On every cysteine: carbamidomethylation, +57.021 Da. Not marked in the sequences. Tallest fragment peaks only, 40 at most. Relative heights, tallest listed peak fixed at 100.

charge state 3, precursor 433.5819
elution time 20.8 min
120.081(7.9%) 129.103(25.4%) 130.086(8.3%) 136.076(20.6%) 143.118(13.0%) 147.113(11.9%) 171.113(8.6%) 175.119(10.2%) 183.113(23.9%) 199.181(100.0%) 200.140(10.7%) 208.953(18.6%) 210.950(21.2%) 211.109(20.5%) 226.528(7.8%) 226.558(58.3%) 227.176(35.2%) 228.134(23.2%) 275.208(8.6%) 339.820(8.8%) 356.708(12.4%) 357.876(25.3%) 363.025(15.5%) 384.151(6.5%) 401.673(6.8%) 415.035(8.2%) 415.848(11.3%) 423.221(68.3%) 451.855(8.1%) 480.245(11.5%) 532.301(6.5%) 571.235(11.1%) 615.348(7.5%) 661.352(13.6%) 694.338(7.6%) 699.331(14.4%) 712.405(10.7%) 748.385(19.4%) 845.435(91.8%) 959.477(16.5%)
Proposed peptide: IILNPSEEQKK [99%]
Modified residues: none | Molecular formula: C57H99N15O19 | Theoretical neutral mass: 1297.7242 Da | Explained intensity: 58% | Bond coverage: 7 of 10 | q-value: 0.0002 | Order not shown by the fragments: E7-Q9
Peaks accounted for: {"129.103": "y1-H2O", "130.086": "y1-NH3", "147.113": "y1", "199.181": "a2", "200.140": "internal LN-CO", "227.176": "b2", "228.134": "internal LN", "275.208": "y2", "423.221": "y7(2+)", "480.245": "y8(2+)", "571.235": "internal PSEEQ", "661.352": "y5", "699.331": "internal PSEEQK", "748.385": "y6", "845.435": "y7", "959.477": "y8"}

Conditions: Source species: Fomitopsis pinicola. The digesting enzyme was trypsin. Instrument used: Orbitrap Exploris 480.